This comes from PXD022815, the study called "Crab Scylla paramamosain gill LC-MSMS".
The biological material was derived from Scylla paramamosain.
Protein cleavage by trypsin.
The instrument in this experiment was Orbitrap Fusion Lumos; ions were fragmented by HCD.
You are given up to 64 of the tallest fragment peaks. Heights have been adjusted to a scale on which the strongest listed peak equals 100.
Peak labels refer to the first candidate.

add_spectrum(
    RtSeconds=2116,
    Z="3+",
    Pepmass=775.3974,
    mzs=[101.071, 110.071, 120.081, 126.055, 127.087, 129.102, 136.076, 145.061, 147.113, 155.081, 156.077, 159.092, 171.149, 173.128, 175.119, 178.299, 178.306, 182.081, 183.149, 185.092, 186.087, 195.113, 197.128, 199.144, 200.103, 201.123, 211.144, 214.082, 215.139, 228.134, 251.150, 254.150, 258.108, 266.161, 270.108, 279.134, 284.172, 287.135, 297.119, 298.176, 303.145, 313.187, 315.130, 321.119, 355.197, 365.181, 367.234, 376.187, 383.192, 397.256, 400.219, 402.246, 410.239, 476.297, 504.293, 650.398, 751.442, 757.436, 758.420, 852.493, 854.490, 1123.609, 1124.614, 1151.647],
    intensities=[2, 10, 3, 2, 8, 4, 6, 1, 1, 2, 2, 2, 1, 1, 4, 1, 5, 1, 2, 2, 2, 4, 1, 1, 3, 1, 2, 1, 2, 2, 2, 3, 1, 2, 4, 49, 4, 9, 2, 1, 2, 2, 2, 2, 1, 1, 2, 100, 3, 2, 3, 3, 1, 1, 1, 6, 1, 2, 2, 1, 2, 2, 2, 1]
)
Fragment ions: imm Q (101.071); imm H (110.071); y1-H2O (129.102); b2 (145.061); y1 (147.113); b3-H2O (214.082); y2-H2O (266.161); y2 (284.172); y3 (397.256); y6 (650.398); y7 (751.442); y8 (852.493); y11 (1151.647)
Shortlist:
  SGSSAEGQEVQLEGLTTPGVIHK | good
Mods: none | Chemical formula: C98H162N28O37 | Monoisotopic mass: 2323.1656 Da | Explained intensity: 12% | Backbone bonds with an ion: 8 of 22 | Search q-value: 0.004 | Observed mass: 2323.170 Da | Termini: one end was not made by the enzyme